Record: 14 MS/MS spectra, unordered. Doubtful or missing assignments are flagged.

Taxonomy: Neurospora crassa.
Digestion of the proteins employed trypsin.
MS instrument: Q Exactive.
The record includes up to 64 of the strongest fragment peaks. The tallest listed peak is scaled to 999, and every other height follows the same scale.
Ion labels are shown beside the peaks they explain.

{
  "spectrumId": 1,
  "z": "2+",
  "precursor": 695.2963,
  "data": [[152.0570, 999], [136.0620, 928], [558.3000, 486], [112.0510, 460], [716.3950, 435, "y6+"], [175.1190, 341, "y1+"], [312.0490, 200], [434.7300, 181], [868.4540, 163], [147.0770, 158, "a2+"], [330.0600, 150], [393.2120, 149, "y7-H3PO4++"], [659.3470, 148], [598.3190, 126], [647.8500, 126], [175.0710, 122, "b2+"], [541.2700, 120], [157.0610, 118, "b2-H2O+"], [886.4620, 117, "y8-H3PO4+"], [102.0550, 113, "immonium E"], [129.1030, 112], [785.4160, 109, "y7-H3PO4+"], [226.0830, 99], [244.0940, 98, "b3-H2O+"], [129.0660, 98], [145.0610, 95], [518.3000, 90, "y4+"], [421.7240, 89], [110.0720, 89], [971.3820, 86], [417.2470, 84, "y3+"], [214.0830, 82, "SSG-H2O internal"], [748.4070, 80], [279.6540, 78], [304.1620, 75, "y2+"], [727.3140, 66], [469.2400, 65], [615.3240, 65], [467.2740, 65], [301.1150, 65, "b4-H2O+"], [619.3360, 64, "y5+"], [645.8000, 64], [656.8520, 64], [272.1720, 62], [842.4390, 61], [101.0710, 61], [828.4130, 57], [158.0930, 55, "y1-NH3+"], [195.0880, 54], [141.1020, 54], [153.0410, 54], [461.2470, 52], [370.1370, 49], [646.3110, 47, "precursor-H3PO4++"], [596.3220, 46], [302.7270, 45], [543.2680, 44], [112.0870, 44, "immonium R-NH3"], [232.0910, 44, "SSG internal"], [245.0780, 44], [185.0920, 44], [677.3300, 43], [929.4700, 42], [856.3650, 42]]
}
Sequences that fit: {"SSSGSTS(ph)PTTLER": 0.98}
Bond coverage: 7 of 12
Protein match: Uncharacterized protein (NCU00074, Q7RX76)
Organism: Neurospora crassa

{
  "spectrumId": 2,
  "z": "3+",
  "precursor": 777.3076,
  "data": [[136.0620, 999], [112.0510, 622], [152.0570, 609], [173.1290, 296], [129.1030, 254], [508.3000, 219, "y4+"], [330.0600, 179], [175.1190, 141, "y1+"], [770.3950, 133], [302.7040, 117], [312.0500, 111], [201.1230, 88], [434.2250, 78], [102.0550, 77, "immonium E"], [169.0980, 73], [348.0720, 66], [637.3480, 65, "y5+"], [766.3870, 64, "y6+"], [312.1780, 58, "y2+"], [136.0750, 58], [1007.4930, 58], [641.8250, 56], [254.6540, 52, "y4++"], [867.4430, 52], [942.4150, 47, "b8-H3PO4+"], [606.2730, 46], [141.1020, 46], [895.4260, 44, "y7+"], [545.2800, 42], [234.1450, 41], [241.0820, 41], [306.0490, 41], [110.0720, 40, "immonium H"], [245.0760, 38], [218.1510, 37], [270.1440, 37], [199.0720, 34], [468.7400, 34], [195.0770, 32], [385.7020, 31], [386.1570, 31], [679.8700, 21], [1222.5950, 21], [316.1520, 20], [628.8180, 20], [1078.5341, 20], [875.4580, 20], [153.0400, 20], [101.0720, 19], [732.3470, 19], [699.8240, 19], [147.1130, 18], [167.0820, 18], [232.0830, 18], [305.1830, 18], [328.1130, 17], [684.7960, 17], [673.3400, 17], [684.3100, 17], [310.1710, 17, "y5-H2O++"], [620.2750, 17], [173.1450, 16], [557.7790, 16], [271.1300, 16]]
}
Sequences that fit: {"KVEEES(ph)EEVS(ph)EEEEPVHR": 0.90}
Bond coverage: 6 of 17
Protein match: Mitochondrial ribosomal protein subunit S4 (NCU10311, A7UXE7)
Organism: Neurospora crassa

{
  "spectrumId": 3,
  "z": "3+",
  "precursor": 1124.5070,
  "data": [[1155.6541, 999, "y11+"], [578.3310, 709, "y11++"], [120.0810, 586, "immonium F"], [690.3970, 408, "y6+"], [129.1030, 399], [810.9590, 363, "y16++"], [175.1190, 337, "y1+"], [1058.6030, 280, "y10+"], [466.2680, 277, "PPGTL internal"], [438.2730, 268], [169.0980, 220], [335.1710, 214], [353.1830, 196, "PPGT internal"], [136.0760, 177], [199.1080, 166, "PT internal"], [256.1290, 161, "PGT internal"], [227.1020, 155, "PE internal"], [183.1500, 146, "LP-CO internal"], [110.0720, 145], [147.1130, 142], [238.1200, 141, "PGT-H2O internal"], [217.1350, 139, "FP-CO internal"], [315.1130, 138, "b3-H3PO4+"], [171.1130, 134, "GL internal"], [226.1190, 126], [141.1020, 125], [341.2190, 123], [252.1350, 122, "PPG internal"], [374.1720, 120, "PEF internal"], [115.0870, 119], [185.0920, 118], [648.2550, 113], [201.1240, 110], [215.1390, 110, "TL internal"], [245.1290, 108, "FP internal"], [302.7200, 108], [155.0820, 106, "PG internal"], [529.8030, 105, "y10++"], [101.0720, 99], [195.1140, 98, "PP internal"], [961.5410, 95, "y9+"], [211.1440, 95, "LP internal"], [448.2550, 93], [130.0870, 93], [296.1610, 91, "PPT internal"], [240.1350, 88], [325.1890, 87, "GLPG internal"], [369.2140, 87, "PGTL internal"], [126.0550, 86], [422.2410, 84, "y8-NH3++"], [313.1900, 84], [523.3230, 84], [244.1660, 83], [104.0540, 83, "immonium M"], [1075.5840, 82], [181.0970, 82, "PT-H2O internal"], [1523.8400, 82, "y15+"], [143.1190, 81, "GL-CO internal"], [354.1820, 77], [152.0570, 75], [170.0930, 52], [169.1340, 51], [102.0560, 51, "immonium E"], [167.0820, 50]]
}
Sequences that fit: {"NMS(ph)DTEDDMKMPEFPPGTLPPTGLPGTFLR": 0.65, "NMSDT(ph)EDDMKMPEFPPGTLPPTGLPGTFLR": 0.25}
The site of the modification is ambiguous.
Protein match: Na(+)/H(+) antiporter 2 (NCU00430, Q7RXS9)
Organism: Neurospora crassa

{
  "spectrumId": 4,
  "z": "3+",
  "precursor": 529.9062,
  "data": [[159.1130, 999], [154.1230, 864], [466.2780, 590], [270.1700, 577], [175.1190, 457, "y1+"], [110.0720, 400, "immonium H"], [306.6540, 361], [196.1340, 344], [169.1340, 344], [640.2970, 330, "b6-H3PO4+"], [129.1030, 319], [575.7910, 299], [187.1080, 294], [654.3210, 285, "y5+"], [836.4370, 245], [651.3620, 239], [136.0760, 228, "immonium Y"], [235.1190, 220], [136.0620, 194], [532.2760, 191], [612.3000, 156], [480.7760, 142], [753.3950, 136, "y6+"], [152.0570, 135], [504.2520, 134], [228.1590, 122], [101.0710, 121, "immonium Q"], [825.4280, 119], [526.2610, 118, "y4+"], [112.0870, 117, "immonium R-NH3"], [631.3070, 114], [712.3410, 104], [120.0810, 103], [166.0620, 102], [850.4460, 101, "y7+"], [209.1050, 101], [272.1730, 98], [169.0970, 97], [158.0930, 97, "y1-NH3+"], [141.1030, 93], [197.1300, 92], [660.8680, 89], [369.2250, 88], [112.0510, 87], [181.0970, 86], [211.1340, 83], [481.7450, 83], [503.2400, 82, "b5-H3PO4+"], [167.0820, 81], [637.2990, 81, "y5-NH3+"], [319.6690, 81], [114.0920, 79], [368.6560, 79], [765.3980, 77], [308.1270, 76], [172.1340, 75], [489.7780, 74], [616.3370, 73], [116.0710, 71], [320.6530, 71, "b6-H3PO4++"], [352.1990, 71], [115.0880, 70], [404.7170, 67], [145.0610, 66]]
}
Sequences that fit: {"GRGYS(ph)HPVQTYSR": 0.99}
Bond coverage: 5 of 12
Protein match: Protein ssh4 (ssh4, Q96UB6)
Organism: Neurospora crassa

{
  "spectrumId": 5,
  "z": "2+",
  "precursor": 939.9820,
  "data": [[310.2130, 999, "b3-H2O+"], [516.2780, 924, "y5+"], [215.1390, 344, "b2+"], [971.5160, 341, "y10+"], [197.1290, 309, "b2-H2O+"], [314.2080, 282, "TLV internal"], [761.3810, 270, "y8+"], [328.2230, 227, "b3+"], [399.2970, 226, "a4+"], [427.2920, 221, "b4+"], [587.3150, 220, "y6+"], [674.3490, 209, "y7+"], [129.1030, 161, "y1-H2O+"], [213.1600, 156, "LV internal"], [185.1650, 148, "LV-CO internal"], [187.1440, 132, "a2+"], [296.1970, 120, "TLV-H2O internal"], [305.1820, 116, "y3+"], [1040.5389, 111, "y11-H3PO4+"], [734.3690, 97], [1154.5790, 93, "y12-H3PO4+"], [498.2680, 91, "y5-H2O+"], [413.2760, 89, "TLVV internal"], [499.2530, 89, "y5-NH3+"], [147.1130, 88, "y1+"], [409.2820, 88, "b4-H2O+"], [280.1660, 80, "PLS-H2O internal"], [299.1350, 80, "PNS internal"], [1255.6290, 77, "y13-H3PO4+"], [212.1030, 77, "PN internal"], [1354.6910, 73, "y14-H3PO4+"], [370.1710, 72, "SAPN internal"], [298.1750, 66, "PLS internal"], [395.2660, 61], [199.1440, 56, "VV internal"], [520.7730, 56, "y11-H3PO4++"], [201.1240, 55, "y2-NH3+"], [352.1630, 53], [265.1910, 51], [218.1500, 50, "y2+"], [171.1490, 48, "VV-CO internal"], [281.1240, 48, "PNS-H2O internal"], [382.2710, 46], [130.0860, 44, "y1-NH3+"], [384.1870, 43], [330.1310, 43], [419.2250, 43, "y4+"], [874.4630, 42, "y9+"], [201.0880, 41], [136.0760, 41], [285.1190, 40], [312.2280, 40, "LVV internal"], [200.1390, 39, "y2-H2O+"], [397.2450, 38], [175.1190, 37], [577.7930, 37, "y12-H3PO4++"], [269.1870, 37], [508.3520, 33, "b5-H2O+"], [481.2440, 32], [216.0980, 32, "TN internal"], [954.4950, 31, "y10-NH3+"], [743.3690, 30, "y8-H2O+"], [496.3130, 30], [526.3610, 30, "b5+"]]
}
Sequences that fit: {"LTLVVTNS(ph)PLSSAPNSAK": 0.99}
Bond coverage: 14 of 17
Protein match: Uncharacterized protein (NCU07192, Q1K5V2)
Organism: Neurospora crassa

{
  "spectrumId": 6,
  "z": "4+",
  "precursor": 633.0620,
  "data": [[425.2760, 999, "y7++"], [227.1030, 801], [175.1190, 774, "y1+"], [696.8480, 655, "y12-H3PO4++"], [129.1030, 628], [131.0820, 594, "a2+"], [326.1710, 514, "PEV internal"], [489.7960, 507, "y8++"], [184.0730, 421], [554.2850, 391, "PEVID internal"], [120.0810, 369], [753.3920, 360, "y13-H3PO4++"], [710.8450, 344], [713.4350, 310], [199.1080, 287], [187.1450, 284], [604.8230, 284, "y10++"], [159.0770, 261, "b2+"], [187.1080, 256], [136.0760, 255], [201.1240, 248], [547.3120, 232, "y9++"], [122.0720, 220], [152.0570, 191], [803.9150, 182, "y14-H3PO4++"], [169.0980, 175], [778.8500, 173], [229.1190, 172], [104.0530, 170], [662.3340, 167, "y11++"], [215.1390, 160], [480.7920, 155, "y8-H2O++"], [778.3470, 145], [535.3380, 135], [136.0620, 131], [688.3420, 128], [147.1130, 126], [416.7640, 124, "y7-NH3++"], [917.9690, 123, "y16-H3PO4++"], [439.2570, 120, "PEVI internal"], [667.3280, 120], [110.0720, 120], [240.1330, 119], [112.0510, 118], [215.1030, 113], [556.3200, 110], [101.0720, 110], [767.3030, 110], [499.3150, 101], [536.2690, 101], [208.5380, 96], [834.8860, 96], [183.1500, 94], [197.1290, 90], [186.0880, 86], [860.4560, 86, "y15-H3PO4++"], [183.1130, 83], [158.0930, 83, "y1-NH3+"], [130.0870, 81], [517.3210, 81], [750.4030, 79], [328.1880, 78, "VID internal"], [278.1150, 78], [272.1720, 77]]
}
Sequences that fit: {"SAPEVIDLTLS(ph)DDDEPPRPVKR": 0.99}
Bond coverage: 7 of 21
Protein match: MIZ zinc finger protein (NCU06213, U9W851)
Organism: Neurospora crassa

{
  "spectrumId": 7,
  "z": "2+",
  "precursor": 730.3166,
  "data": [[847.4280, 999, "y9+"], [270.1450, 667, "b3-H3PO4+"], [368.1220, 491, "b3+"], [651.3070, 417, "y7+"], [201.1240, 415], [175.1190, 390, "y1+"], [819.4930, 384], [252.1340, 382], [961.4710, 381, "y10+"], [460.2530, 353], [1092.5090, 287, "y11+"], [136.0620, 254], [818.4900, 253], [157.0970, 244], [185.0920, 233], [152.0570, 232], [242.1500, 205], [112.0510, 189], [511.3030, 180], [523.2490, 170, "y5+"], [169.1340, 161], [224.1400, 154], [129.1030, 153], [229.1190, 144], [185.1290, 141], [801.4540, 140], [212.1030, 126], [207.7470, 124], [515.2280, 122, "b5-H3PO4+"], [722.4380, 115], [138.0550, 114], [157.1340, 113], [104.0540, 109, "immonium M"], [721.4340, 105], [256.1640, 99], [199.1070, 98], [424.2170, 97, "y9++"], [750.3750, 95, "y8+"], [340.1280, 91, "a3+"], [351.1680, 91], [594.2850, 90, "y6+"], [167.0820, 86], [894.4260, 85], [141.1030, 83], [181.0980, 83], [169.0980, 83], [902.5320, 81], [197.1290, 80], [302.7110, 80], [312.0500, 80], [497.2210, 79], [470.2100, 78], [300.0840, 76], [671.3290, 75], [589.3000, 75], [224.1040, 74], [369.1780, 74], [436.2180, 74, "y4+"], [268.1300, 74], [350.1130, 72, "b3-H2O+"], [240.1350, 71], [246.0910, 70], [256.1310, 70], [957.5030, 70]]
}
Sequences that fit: {"SS(ph)LMNPVGASSSSR": 0.50, "S(ph)SLMNPVGASSSSR": 0.45}
The site of the modification is ambiguous.
Protein match: Nucleotide-sugar transporter (NCU03097, Q7SCZ0)
Organism: Neurospora crassa

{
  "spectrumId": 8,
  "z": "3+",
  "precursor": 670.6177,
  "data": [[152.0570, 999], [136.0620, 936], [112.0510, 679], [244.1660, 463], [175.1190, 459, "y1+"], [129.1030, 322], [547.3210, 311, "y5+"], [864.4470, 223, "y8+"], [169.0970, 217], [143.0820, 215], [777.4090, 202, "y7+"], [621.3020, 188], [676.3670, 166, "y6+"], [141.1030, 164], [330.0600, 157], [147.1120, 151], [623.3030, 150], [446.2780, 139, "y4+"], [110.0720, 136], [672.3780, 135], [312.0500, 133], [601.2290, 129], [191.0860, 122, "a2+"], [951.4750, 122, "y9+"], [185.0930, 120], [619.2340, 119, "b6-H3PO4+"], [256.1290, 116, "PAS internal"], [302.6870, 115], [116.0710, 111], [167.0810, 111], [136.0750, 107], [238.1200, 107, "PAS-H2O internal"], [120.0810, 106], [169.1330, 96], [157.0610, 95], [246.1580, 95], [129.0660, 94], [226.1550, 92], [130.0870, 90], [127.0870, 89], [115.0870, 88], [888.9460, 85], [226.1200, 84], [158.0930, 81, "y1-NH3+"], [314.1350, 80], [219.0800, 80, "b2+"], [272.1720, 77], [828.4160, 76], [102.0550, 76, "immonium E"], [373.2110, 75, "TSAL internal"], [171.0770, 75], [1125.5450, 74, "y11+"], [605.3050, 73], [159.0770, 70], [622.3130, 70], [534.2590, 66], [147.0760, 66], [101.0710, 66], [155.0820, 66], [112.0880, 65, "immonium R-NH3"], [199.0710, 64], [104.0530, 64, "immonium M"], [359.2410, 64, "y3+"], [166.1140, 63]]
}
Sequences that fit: {"SMTDTT(ph)PASSSSTETSALR": 0.60, "SMTDT(ph)TPASSSSTETSALR": 0.20, "SMT(ph)DTTPASSSSTETSALR": 0.10}
The site of the modification is ambiguous.
Protein match: Kinesin-like protein KIF22 (NCU05028, Q7RX60)
Organism: Neurospora crassa

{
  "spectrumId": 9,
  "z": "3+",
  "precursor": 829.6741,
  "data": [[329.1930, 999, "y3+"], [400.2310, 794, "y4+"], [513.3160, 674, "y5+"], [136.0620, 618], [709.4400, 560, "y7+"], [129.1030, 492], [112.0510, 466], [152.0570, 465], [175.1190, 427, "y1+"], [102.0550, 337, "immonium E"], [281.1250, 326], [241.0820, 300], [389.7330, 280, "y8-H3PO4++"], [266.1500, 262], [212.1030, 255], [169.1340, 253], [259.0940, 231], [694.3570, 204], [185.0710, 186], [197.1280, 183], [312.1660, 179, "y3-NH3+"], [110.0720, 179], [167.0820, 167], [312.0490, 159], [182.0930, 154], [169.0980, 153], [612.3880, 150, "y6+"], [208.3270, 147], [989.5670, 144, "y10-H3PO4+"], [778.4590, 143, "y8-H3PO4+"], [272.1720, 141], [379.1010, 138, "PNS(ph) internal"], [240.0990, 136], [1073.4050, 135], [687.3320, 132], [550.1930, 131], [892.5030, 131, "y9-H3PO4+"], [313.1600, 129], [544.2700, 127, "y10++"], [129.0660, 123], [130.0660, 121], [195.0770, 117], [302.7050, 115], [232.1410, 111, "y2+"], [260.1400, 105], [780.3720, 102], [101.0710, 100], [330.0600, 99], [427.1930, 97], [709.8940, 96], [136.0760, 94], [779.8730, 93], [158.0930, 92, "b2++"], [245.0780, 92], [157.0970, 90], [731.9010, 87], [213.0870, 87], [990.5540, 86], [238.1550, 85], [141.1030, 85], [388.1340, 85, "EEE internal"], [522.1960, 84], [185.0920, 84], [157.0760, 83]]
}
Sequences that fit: {"KWDEEEEESS(ph)APNS(ph)PVLAPGR": 0.60, "KWDEEEEES(ph)SAPNS(ph)PVLAPGR": 0.35}
The site of the modification is ambiguous.
Protein match: Eukaryotic translation initiation factor 3 subunit J (hcr-1, Q7S931)
Organism: Neurospora crassa

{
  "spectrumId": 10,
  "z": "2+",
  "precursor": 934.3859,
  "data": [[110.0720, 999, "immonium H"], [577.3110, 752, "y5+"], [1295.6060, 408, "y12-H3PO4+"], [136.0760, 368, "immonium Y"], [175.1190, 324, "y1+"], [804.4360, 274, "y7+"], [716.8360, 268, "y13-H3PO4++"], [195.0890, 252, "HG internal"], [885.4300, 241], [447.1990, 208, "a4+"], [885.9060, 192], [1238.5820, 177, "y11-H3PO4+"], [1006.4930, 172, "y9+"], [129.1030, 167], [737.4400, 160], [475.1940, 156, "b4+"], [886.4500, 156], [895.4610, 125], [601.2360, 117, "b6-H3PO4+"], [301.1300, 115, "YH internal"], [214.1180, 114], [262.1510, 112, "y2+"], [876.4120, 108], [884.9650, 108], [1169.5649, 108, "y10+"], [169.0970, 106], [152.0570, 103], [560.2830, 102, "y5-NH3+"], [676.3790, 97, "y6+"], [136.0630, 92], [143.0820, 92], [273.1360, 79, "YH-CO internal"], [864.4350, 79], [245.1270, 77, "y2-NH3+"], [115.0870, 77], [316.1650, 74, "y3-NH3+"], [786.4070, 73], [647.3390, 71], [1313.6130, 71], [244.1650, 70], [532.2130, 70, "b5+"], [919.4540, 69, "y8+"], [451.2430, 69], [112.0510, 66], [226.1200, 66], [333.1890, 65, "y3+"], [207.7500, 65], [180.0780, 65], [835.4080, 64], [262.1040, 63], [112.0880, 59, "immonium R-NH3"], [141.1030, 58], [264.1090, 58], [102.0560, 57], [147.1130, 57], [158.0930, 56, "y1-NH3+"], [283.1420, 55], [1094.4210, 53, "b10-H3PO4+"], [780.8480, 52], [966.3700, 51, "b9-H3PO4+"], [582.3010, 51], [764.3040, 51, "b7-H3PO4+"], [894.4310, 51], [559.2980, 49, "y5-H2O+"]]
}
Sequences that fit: {"SSYHGS(ph)YSDQVPFASR": 0.99}
Bond coverage: 11 of 15
Protein match: Uncharacterized protein (NCU08006, Q7SAN5)
Organism: Neurospora crassa

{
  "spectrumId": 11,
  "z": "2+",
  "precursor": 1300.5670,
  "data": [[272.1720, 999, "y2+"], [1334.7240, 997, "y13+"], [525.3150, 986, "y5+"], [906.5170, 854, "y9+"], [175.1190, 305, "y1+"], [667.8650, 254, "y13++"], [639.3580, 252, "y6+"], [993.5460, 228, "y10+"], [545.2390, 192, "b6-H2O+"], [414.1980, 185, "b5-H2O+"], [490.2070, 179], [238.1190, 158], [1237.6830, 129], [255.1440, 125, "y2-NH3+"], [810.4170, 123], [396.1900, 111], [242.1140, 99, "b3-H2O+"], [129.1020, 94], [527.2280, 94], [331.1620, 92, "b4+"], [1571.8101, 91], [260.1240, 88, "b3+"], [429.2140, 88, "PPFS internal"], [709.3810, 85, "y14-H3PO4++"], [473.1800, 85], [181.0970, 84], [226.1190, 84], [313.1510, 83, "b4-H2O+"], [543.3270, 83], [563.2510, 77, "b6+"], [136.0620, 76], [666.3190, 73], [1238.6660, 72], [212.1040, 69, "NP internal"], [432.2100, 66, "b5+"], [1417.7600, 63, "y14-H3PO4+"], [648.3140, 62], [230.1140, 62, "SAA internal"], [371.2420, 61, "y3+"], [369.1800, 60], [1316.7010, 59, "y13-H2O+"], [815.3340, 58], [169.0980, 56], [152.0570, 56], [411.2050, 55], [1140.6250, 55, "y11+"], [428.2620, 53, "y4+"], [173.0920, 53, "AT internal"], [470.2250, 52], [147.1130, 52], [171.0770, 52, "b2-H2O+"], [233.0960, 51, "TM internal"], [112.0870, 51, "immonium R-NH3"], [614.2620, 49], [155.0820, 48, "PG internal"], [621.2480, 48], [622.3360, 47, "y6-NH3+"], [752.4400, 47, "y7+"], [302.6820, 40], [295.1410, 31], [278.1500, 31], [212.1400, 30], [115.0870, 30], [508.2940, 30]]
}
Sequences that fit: {"TSAATMSS(ph)NPGT(ph)PPFSPGLNPGVPR": 0.55, "TSAATMS(ph)SNPGT(ph)PPFSPGLNPGVPR": 0.40}
The site of the modification is ambiguous.
Protein match: DUF1688-domain-containing protein (NCU01240, V5IMX0)
Organism: Neurospora crassa

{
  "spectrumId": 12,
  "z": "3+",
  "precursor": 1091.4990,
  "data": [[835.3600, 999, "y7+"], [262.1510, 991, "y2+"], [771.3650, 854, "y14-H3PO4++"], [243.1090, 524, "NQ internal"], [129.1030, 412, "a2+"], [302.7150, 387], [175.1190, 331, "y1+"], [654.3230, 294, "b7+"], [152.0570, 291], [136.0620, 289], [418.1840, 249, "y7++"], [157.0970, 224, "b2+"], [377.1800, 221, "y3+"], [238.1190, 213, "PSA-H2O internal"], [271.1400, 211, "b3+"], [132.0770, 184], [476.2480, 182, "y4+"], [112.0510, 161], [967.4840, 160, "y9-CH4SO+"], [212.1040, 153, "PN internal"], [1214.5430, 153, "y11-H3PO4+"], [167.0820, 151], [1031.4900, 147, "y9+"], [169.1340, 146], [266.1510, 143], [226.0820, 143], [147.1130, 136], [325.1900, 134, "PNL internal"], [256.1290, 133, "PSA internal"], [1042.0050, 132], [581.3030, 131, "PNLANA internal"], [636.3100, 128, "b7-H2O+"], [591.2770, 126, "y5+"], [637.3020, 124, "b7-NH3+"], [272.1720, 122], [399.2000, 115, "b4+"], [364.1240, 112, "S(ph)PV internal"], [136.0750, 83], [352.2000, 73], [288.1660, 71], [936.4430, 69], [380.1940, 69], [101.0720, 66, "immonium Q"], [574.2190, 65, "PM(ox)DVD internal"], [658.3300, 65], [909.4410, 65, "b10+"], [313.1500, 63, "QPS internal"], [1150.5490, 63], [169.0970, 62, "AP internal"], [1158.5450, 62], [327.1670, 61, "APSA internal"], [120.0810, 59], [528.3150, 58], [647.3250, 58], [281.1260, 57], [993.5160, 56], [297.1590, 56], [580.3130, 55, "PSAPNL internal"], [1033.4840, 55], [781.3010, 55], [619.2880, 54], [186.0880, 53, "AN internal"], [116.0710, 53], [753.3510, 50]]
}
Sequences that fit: {"GVNQPSAPSAPNLANASGEVVNS(ph)PVPM(ox)DVDSR": 0.90}
Bond coverage: 12 of 31
Protein match: NSDC (NCU02666, Q7SH63)
Organism: Neurospora crassa

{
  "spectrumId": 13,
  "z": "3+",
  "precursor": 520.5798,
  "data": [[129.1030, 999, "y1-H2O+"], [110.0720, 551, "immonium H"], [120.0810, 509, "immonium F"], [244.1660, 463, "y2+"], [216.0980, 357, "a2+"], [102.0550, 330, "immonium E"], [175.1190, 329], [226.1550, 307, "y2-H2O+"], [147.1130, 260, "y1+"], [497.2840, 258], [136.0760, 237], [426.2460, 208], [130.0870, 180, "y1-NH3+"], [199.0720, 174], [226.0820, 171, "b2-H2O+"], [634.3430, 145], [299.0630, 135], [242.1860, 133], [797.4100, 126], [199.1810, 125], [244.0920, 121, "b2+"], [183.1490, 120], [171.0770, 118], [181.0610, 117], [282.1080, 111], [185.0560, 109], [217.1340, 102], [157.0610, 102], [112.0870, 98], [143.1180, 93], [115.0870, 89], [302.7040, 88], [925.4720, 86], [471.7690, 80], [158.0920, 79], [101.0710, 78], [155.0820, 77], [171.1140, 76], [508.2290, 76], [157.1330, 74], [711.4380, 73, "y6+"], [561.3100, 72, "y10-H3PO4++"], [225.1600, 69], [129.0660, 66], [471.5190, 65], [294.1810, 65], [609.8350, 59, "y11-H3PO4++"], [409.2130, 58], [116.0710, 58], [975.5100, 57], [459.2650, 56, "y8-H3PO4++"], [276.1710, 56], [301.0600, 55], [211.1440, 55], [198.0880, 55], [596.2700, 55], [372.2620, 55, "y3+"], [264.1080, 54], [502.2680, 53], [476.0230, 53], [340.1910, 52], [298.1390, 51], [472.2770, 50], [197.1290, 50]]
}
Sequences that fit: {"NEPFGHS(ph)PELKPK": 0.99}
Bond coverage: 5 of 12
Protein match: BTB domain and ankyrin repeat containing protein (NCU04838, Q7S6J7)
Organism: Neurospora crassa

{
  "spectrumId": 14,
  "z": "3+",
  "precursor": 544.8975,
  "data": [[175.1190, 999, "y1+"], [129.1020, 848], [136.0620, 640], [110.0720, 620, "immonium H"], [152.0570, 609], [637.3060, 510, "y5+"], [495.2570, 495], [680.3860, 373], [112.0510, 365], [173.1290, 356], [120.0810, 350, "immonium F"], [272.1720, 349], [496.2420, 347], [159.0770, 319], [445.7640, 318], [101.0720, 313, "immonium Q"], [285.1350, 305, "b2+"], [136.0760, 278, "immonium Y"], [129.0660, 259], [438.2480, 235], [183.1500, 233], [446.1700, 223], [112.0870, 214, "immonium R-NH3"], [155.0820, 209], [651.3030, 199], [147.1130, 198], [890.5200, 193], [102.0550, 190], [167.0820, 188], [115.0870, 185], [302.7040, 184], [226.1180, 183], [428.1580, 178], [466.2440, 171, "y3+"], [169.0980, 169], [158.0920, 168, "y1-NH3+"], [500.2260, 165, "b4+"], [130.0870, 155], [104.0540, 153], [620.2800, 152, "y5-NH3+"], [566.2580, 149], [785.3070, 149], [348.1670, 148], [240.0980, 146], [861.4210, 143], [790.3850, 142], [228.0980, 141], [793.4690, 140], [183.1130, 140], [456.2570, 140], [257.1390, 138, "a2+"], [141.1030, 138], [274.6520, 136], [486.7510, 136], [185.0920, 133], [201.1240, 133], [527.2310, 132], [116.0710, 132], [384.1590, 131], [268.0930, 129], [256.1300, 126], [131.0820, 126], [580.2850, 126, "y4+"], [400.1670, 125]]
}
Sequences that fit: {"HFSQTS(ph)DLGNYQR": 0.60, "HFSQT(ph)SDLGNYQR": 0.35}
The site of the modification is ambiguous.
Protein match: Phospholipid-transporting ATPase (NCU00352, Q7RZL3)
Organism: Neurospora crassa